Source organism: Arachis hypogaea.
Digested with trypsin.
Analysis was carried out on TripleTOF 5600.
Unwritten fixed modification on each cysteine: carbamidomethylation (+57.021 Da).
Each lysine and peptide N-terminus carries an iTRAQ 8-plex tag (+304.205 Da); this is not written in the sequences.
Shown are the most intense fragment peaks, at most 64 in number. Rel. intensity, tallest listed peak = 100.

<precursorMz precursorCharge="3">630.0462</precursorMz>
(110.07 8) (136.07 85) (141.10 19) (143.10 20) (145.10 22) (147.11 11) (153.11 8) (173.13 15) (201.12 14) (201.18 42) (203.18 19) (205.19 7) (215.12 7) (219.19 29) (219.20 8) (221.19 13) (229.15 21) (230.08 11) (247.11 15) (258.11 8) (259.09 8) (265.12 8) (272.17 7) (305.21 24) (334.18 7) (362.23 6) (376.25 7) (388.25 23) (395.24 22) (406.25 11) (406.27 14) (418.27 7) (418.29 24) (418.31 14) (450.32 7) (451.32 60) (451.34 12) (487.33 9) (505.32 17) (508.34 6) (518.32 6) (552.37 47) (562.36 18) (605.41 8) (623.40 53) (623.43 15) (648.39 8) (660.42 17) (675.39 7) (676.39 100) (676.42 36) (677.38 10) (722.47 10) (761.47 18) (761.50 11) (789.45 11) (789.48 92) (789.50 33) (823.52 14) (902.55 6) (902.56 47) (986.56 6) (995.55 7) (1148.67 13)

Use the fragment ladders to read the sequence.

The precursor sits at m/z 630.0462 with charge 3+, so the neutral mass is 1887.117 Da.

Beginning at water plus a proton (19.018), read the y ions from the C-terminus:
y1 451.32: +432.30 = K(+304.21)
y2 552.37: +101.05 = T
y3 623.40: +71.03 = A
y4 722.47: +99.07 = V
y5 823.52: +101.05 = T
Going from the last y ion to the whole peptide (MH+): 1064.60 = a stretch of undetermined residues

b series | from N-terminus | start H+ (1.007):
b1 406.27: +405.26 = T with the terminal +304.21
b2 505.32: +99.05 = V
b3 562.36: +57.04 = G
b4 676.39: +114.03 = N
b5 789.48: +113.09 = L/I
b6 902.56: +113.08 = L/I

Between the cleavages of b 902.56 and y 823.52, by the precursor mass: 163.05 = Y

Matched peptide: TVGNLLYTVATK. Calculated mass: 1887.129 Da. The masses do not tell L from I, so that choice is not read from the ladders.

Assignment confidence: 0.99
Matched peaks: 136.07: immonium Y, 173.13: TV-CO internal, 201.12: TV internal, 265.12: YT internal, 406.27: b1, 451.32: y1, 505.32: b2, 552.37: y2, 562.36: b3, 623.40: y3, 676.39: b4, 722.47: y4, 789.48: b5, 823.52: y5, 902.56: b6, 1148.67: b8-H2O